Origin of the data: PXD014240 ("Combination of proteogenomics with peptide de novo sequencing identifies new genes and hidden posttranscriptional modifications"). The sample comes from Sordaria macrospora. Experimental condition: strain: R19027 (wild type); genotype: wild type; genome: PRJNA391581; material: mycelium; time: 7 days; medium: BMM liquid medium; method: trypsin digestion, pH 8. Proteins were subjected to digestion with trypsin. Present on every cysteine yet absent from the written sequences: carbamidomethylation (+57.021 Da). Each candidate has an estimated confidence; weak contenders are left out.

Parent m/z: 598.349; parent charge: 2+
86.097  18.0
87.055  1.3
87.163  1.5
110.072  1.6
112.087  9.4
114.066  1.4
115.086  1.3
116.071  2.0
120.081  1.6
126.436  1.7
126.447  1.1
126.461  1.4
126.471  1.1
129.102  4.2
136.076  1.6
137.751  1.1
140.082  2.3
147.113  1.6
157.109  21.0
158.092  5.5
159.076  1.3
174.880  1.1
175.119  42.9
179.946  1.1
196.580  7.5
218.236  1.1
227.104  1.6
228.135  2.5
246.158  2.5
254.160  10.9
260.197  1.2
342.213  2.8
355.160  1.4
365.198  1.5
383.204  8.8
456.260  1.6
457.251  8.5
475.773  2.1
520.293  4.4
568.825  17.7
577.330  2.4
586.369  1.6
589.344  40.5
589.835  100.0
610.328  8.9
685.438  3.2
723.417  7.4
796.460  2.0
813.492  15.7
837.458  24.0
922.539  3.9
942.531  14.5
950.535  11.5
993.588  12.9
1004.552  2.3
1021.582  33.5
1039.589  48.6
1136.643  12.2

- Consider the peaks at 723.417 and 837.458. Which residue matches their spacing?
  A residue mass of 114.043, that of asparagine (N), matches the observed gap of 114.041.

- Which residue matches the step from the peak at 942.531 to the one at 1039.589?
  Between the peaks lies a gap of 97.058, matching proline (P), for which the residue mass is 97.053.

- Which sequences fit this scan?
  RPEQVLNLAR [0.99]

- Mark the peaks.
  - 175.119: y1+
- 246.158: y2+
- 586.369: y5+
- 685.438: y6+
- 813.492: y7+
- 942.531: y8+
- 1039.589: y9+
- 520.293: y9++
- 254.160: b2+
- 383.204: b3+
- 610.328: b5+
- 723.417: b6+
- 837.458: b7+
- 950.535: b8+
- 475.773: b8++
- 1021.582: b9+
- 157.109: y1-H2O+
- 158.092: y1-NH3+
- 342.213: y3-NH3+
- 456.260: y4-NH3+
- 796.460: y7-NH3+
- 365.198: b3-H2O+
- 1004.552: b9-NH3+
- 993.588: a9+
- 589.344: p-H2O++
- 589.835: p-NH3++
- 227.104: internal PE
- 228.135: internal QV
- 355.160: internal PEQ
- 86.097: imm L/I
- 87.055: imm N
- 112.087: imm R-NH3

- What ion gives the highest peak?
  It is p-NH3++ at m/z 589.835: the whole peptide after loss of ammonia.

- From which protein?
  Uncharacterized protein (SMACR_06714, A0A8S8ZWE7), residues 523 to 532.

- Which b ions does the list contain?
  b2, b3, b5, b6, b7, b8 and b9.